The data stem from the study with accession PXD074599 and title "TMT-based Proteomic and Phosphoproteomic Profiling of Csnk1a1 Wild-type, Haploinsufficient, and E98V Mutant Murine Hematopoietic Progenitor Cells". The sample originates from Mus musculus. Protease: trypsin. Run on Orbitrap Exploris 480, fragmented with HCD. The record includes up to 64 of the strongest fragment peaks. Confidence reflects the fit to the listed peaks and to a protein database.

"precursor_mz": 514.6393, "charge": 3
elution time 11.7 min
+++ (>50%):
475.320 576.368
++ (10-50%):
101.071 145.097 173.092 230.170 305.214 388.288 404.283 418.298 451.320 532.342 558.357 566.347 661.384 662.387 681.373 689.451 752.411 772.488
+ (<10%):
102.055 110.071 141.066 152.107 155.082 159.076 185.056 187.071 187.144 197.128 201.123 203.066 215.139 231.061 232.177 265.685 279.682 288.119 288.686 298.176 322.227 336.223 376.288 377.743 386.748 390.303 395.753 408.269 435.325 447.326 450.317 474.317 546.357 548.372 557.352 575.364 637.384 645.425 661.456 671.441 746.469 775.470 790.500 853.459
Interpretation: (tmtpro)-VATLTADDK(tmtpro) 0.99
Formula: C55[13C]14H118N12[15N]4O22 | Error: +0.2 ppm | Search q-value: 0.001
Ions assigned: 145.10 int. AT-CO, 155.08 int. AT-H2O, 159.08 int. AD-CO, 173.09 int. AT, 187.07 int. AD, 187.14 int. TL-CO, 197.13 int. TL-H2O, 203.07 int. DD-CO, 215.14 int. TL, 231.06 int. DD, 288.12 int. TAD, 305.21 tag ion, 376.29 a1, 404.28 b1, 447.33 a2, 451.32 y1, 475.32 b2, 548.37 a3, 558.36 b3-H2O, 566.35 y2, 576.37 b3, 661.46 a4, 671.44 b4-H2O, 681.37 y3, 689.45 b4, 752.41 y4, 772.49 b5-H2O, 790.50 b5, 853.46 y5